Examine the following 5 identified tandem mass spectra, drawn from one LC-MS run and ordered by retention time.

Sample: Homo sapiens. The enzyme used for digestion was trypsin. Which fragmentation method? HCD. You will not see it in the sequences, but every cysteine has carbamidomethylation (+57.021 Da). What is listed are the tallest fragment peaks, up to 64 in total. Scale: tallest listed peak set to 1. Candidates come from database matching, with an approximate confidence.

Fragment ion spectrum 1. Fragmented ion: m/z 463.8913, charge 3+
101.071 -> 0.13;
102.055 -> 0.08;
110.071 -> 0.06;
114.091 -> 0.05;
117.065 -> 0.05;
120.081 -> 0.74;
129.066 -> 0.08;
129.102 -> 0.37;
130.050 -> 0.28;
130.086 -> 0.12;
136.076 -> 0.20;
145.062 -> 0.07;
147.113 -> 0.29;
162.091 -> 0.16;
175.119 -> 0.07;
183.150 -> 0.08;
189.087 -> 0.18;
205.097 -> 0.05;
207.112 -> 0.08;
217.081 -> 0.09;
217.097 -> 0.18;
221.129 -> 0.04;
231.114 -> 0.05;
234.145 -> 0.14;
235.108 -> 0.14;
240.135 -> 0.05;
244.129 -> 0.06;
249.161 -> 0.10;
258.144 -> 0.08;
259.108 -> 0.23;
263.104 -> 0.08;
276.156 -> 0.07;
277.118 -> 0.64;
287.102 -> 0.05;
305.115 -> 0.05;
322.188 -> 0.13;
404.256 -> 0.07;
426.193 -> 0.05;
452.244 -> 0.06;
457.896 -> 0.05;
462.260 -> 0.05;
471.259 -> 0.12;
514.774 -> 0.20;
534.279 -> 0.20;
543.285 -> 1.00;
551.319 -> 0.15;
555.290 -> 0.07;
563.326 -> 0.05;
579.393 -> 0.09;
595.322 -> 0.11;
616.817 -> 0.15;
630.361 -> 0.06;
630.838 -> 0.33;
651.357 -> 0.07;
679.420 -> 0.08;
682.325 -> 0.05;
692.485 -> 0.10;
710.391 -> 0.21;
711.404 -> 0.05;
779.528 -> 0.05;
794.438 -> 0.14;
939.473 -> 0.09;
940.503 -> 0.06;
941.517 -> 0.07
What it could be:
- [+42.0106]-DFGSFDKFKEK | 0.99
Intensity explained: 63%
Protein: Superoxide dismutase [Mn], mitochondrial (SOD2, P04179)
Annotation: 147.113 -> y1; 276.156 -> y2; 404.256 -> y3; 551.319 -> y4; 679.420 -> y5; 794.438 -> y6; 941.517 -> y7; 471.259 -> y7 2+; 514.774 -> y8 2+; 543.285 -> y9 2+; 616.817 -> y10 2+; 305.115 -> b2; 129.102 -> y1-H2O; 130.086 -> y1-NH3; 258.144 -> y2-H2O; 462.260 -> y7-H2O 2+; 534.279 -> y9-H2O 2+; 287.102 -> b2-H2O; 130.050 -> a1; 277.118 -> a2; 457.896 -> parent-H2O 3+; 117.065 -> int GS-CO; 145.062 -> int GS; 205.097 -> int FG; 207.112 -> int SF-CO; 217.097 -> int SF-H2O; 235.108 -> int SF; 244.129 -> int DK; 263.104 -> int FD; 102.055 -> immonium E; 120.081 -> immonium F

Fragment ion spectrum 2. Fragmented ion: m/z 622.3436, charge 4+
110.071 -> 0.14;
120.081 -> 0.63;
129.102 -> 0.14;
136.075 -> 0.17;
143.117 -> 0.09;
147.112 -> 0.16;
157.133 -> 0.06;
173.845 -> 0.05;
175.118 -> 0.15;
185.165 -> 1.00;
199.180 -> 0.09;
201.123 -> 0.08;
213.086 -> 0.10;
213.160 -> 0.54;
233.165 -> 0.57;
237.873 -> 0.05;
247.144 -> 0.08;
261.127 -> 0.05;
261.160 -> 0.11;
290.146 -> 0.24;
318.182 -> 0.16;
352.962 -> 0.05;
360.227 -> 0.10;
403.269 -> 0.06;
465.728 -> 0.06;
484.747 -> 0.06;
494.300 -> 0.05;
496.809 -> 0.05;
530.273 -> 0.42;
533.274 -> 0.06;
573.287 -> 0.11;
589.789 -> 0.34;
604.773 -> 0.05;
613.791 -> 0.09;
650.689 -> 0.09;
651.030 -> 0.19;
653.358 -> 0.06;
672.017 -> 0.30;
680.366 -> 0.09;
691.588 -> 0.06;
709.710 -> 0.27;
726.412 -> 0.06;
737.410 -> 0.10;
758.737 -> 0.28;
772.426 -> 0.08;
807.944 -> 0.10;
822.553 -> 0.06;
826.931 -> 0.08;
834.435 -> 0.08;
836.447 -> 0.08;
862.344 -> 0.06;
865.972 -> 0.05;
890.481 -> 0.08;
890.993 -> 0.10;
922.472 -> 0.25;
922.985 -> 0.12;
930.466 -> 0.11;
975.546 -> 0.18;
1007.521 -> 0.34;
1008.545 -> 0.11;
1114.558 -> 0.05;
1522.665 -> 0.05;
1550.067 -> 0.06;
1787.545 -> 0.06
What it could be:
- LVFLGLDNAGKTTLLHM[+15.9949]LKDDR | 0.90
Intensity explained: 56%
Annotation: 175.118 -> y1; 290.146 -> y2; 533.274 -> y4; 465.728 -> y7 2+; 772.426 -> y13 2+; 807.944 -> y14 2+; 922.472 -> y16 2+; 1007.521 -> y18 2+; 672.017 -> y18 3+; 709.710 -> y19 3+; 758.737 -> y20 3+; 213.160 -> b2; 360.227 -> b3; 185.165 -> a2; 233.165 -> int FL-CO; 247.144 -> int VF; 261.127 -> int M[+15.9949]L; 261.160 -> int FL; 318.182 -> int FLG; 110.071 -> immonium H; 120.081 -> immonium F

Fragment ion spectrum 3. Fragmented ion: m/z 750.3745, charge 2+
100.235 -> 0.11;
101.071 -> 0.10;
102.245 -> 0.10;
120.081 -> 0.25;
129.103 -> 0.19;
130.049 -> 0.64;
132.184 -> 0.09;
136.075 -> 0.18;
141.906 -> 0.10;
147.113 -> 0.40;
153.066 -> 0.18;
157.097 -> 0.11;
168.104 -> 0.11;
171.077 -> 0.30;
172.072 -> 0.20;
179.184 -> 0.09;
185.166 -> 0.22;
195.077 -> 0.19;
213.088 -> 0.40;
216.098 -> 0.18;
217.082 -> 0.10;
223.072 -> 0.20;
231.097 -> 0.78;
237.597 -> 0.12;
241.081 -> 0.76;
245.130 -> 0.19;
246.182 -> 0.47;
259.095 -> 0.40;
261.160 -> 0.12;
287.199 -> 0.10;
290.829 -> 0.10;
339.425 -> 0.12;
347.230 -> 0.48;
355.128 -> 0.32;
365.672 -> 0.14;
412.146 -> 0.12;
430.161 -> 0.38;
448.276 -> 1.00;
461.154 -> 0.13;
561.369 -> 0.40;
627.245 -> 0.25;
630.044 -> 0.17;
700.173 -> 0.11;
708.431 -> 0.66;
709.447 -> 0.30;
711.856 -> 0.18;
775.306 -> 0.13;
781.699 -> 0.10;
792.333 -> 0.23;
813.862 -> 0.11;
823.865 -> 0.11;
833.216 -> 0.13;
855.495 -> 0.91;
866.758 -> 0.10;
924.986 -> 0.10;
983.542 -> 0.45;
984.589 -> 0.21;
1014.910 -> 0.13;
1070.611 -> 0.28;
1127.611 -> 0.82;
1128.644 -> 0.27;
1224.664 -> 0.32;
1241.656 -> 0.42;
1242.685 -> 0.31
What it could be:
- [+42.0106]-DTNGSQFFITTVK | 0.99
Intensity explained: 59%
Protein: Peptidyl-prolyl cis-trans isomerase B (PPIB, P23284)
Annotation: 147.113 -> y1; 246.182 -> y2; 347.230 -> y3; 448.276 -> y4; 561.369 -> y5; 708.431 -> y6; 855.495 -> y7; 1127.611 -> y10; 1241.656 -> y11; 259.095 -> b2; 430.161 -> b4; 129.103 -> y1-H2O; 241.081 -> b2-H2O; 355.128 -> b3-H2O; 412.146 -> b4-H2O; 627.245 -> b6-H2O; 130.049 -> a1; 231.097 -> a2; 172.072 -> int NG; 216.098 -> int TN; 261.160 -> int FI; 101.071 -> immonium Q; 120.081 -> immonium F

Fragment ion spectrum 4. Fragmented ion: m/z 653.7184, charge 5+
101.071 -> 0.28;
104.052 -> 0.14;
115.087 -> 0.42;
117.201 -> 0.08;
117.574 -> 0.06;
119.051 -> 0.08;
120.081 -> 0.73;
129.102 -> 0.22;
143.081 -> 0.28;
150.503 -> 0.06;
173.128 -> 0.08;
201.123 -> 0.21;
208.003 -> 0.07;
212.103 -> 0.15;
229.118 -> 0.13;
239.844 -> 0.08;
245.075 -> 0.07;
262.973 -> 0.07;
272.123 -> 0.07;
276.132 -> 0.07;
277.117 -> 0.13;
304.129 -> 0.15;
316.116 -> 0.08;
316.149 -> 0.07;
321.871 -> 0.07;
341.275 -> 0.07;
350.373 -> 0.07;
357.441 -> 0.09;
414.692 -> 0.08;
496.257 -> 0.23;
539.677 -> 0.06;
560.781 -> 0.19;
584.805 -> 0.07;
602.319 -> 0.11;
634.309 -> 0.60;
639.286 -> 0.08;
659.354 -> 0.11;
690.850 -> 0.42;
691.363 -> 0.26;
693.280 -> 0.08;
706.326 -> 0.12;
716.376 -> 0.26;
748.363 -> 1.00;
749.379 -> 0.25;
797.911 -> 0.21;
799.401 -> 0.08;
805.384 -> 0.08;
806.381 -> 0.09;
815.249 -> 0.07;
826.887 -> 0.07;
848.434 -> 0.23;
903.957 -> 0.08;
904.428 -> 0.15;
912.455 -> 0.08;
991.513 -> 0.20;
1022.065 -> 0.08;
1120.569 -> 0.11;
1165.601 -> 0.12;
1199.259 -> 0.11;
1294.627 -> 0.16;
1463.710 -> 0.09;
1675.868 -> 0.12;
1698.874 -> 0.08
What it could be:
- AAEDYGVIKTDMFQTVDLFEGKDM[+15.9949]AAVQR | 0.90
Intensity explained: 62%
Protein: Transgelin (TAGLN, Q01995)
Annotation: 691.363 -> y6; 806.381 -> y7; 991.513 -> y9; 496.257 -> y9 2+; 560.781 -> y10 2+; 634.309 -> y11 2+; 690.850 -> y12 2+; 748.363 -> y13 2+; 797.911 -> y14 2+; 848.434 -> y15 2+; 912.455 -> y16 2+; 143.081 -> b2; 272.123 -> b3; 639.286 -> b12-NH3 2+; 826.887 -> b15-H2O 2+; 115.087 -> a2; 173.128 -> int TV-CO; 201.123 -> int TV; 229.118 -> int DL; 277.117 -> int FE; 316.116 -> int AED; 316.149 -> int TVD; 101.071 -> immonium Q; 104.052 -> immonium M; 120.081 -> immonium F

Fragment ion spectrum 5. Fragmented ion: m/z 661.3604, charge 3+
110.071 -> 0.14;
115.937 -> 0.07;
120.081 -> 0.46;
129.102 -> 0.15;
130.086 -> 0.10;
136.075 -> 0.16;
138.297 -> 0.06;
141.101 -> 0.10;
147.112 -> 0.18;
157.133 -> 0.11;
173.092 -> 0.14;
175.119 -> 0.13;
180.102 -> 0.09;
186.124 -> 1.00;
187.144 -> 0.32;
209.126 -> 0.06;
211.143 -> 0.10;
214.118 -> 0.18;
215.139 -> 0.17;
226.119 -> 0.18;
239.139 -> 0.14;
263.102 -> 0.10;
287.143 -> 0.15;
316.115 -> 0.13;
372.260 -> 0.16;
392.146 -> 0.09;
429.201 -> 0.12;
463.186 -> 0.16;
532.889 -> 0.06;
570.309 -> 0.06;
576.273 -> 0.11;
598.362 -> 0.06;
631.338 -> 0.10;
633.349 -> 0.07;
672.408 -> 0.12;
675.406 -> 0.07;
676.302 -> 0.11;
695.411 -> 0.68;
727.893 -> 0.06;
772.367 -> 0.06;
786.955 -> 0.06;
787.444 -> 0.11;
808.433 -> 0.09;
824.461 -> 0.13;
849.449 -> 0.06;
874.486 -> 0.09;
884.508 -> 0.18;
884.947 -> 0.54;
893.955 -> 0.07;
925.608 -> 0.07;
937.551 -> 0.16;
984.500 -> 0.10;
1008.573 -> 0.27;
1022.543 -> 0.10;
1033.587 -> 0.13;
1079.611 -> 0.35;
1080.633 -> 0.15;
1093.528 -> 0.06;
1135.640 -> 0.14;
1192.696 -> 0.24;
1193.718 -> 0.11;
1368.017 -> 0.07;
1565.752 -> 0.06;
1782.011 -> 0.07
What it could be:
- NVFDEAILAALEPPEPKK isolated at M+1 | 0.90
Intensity explained: 49%
Protein: Cell division control protein 42 homolog (CDC42, P60953)
Annotation: 147.112 -> y1; 372.260 -> y3; 598.362 -> y5; 695.411 -> y6; 824.461 -> y7; 937.551 -> y8; 1008.573 -> y9; 1079.611 -> y10; 1192.696 -> y11; 214.118 -> b2; 676.302 -> b6; 129.102 -> y1-H2O; 130.086 -> y1-NH3; 772.367 -> b7-NH3; 186.124 -> a2; 263.102 -> int FD; 316.115 -> int DEA; 392.146 -> int FDE; 429.201 -> int DEAI; 463.186 -> int FDEA; 120.081 -> immonium F